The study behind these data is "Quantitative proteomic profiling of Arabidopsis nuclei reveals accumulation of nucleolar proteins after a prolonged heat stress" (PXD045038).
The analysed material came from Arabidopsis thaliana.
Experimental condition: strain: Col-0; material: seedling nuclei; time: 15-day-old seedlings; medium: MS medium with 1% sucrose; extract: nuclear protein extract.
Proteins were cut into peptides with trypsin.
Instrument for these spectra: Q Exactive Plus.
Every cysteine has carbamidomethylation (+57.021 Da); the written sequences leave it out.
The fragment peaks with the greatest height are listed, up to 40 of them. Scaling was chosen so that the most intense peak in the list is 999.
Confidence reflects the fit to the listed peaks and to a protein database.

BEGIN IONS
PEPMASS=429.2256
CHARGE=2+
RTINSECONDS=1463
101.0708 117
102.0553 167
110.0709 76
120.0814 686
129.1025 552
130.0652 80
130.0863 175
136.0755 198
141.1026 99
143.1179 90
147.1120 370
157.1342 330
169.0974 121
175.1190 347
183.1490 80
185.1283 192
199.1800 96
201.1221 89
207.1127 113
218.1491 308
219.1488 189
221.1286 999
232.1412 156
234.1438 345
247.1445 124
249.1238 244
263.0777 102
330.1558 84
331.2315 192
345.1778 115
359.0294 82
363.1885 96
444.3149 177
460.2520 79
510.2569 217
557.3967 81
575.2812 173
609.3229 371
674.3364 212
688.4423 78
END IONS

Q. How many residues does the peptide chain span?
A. 7 residues.

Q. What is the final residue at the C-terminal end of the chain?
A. Lysine, K.

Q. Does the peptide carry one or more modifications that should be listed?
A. No modification to report.

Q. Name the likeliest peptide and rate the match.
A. TFVFESK
Assignment confidence: 99%

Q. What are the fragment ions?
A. 147.1120 [y1], 234.1438 [y2], 363.1885 [y3], 510.2569 [y4], 609.3229 [y5], 249.1238 [b2], 129.1025 [y1-H2O], 130.0863 [y1-NH3], 345.1778 [y3-H2O], 221.1286 [a2], 219.1488 [int. FV-CO], 247.1445 [int. FV], 102.0553 [imm(E)], 120.0814 [imm(F)]

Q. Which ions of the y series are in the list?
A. y1, y2, y3, y4 and y5.

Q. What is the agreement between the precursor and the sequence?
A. Compared with the calculated m/z (429.2238), the error amounts to +4.2 ppm.

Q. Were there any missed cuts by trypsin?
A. No.

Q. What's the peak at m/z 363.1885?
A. The ion y3 gives the peak at m/z 363.1885; it corresponds to the last 3 residues (ESK), charge 1+.